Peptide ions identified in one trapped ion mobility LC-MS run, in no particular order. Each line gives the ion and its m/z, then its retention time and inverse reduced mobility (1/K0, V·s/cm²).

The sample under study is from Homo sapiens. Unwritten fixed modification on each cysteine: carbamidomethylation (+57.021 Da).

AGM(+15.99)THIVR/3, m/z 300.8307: 2.9 min, 1/K0 0.644
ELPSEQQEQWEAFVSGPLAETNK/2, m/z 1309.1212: 83.4 min, 1/K0 1.318
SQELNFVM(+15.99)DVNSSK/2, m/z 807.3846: 49.4 min, 1/K0 1.020
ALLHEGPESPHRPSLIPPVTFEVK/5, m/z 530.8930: 64.5 min, 1/K0 0.865
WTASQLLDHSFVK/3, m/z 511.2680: 68.5 min, 1/K0 0.816
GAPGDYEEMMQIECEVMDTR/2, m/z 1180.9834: 85.4 min, 1/K0 1.243
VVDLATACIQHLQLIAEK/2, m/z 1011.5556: 76.2 min, 1/K0 1.321
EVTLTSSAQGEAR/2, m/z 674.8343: 17.9 min, 1/K0 0.935
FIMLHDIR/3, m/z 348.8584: 44.1 min, 1/K0 0.729
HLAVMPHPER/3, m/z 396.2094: 11.4 min, 1/K0 0.740
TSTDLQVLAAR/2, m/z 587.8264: 40.4 min, 1/K0 0.882
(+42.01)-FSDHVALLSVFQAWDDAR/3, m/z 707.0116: 93.5 min, 1/K0 0.959
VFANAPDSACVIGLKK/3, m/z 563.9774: 46.6 min, 1/K0 0.857
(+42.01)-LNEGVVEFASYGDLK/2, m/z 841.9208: 79.1 min, 1/K0 1.059
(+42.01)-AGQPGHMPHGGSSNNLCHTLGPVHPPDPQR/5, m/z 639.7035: 38.1 min, 1/K0 0.970
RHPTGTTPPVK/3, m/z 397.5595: 2.7 min, 1/K0 0.719
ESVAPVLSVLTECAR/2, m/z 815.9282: 79.3 min, 1/K0 1.086
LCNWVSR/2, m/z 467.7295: 23.9 min, 1/K0 0.814
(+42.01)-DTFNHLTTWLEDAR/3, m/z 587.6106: 81.8 min, 1/K0 0.812
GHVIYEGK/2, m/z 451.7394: 6.8 min, 1/K0 0.807
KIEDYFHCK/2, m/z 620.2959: 23.2 min, 1/K0 0.921
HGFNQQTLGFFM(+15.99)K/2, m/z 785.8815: 52.6 min, 1/K0 1.017
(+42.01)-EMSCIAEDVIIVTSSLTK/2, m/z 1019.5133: 95.4 min, 1/K0 1.173
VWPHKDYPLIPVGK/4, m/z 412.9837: 47.7 min, 1/K0 0.747
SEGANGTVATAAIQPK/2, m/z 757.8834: 28.2 min, 1/K0 0.979
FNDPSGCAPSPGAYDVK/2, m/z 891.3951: 40.2 min, 1/K0 1.046
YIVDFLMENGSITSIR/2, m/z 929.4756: 86.7 min, 1/K0 1.114
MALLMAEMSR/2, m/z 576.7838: 63.7 min, 1/K0 0.891
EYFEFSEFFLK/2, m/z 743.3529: 89.0 min, 1/K0 1.009
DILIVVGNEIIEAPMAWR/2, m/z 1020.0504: 93.5 min, 1/K0 1.182
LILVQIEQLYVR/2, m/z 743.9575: 85.5 min, 1/K0 1.042
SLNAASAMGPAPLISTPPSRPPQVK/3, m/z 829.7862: 62.1 min, 1/K0 0.915
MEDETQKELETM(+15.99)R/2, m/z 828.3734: 15.8 min, 1/K0 1.027
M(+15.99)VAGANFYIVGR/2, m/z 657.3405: 66.4 min, 1/K0 0.962
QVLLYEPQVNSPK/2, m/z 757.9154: 51.1 min, 1/K0 1.069
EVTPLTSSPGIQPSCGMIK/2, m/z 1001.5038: 61.2 min, 1/K0 1.132
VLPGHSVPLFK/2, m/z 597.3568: 42.2 min, 1/K0 0.949
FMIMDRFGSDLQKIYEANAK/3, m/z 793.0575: 69.2 min, 1/K0 0.980